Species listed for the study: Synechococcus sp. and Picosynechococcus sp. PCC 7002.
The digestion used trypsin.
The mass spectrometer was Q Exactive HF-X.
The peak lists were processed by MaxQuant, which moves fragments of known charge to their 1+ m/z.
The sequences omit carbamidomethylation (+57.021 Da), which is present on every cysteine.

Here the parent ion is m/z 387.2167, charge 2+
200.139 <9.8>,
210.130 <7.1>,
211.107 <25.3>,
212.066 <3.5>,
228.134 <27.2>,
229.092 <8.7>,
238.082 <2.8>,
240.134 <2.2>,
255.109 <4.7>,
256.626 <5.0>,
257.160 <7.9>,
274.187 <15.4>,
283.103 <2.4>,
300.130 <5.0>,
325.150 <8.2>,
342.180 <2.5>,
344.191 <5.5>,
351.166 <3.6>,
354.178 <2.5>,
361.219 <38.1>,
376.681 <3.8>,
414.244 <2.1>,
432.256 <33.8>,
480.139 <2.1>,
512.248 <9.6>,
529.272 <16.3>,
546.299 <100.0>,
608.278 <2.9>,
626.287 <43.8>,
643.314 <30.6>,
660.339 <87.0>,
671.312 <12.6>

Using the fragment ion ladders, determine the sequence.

The precursor ion at m/z 387.2167 carries charge 2+, so its neutral mass is 772.419 Da.

The y series is read from the C-terminus and starts from water plus a proton (19.018):
y2 274.187: +255.169 = a mass that would fit R + V
y3 361.219: +87.032 = S
y4 432.256: +71.037 = A
y5 546.299: +114.043 = N
y6 660.339: +114.040 = N
Whole peptide (MH+) minus the last y ion: 113.09 = L/I

Reading from the N-terminal end, the b series starts at a proton (1.007):
b2 228.134: +227.127 = a mass that would fit A + R, or L/I + N, or Q + V
b3 342.180: +114.046 = N

Together the steps give LNNAS(255.169 Da), with each open stretch written as its mass. Leu and Ile weigh the same, so both are written L.

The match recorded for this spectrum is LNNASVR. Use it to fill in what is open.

255.169 Da is VR, whose residues add up to 255.170.
Whole peptide: calculated 772.419 Da, measured 772.419.

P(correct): 0.99
Fragment annotation: y5 546.299; y6 660.339; y3 361.219; y4 432.256; y6-NH3 643.314; b2 228.134; b2-NH3 211.107; y5-NH3 529.272; y2 274.187; a2 200.139; internal NN 229.092; b3-NH3 325.150; y2-NH3 257.160; y3-NH3 344.191; internal NNA 300.130; b3 342.180; y4-H2O 414.244